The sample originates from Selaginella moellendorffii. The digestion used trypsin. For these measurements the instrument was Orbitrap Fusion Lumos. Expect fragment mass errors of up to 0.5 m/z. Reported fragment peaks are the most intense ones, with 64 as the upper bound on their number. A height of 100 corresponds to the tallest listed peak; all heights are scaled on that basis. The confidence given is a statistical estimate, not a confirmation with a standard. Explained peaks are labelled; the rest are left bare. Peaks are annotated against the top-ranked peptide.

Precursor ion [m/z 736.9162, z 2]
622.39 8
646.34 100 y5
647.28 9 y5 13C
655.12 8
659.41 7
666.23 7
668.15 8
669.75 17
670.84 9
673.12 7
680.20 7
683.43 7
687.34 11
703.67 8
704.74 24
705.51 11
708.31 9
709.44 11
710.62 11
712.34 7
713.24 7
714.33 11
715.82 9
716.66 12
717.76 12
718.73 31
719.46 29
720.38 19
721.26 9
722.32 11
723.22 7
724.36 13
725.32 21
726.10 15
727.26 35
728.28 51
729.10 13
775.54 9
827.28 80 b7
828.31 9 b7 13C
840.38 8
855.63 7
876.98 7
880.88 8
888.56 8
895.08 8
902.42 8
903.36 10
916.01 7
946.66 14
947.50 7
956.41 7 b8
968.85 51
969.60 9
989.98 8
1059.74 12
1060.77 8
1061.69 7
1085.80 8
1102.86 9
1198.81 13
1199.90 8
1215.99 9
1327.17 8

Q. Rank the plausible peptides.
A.
#1 KELLEDVEELKK (confidence 0.98)

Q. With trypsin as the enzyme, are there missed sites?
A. Missed after K1 and K11; count 2.

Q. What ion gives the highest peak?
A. The ion y5 gives the peak at m/z 646.34; it corresponds to the last 5 residues (EELKK), charge 1+.

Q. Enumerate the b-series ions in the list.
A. b7 and b8.

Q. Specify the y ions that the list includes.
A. y5.